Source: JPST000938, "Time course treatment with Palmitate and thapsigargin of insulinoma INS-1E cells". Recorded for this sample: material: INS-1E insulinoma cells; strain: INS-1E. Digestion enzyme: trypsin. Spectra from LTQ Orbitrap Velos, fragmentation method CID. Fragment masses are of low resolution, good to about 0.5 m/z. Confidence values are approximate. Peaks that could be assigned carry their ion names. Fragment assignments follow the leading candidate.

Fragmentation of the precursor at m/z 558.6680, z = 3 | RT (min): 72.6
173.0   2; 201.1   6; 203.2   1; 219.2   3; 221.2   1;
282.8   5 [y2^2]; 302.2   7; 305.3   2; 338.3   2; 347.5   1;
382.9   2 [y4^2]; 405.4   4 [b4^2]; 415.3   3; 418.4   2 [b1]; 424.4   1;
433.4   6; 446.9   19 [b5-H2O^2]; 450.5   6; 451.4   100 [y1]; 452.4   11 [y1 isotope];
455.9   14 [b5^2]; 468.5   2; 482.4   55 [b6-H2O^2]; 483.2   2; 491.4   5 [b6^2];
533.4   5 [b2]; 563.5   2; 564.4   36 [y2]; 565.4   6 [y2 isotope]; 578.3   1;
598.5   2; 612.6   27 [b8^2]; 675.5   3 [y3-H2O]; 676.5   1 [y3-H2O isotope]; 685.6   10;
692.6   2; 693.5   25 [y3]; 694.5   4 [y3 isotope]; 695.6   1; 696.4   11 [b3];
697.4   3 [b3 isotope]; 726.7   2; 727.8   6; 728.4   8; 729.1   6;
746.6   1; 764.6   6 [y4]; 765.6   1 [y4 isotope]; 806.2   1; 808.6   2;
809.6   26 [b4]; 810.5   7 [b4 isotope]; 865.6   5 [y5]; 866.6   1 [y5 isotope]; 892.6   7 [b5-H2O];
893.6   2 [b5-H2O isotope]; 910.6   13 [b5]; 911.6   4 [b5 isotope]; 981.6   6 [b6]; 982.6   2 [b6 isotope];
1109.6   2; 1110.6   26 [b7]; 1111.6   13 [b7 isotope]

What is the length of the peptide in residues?
A total of 9 residues.

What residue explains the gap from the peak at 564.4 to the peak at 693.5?
For a gap of 129.1, the match is glutamate (E), with residue mass 129.0.

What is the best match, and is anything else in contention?
[+304.2054]-LDYITAEIK[+304.2054] 0.99

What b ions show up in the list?
b1, b2, b3, b4, b5, b6, b7 and b8.

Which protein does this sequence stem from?
Prefoldin subunit 6 (Pfdn6, F7EQJ2, Rattus norvegicus), residues 80 to 88.

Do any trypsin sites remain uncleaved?
None were missed.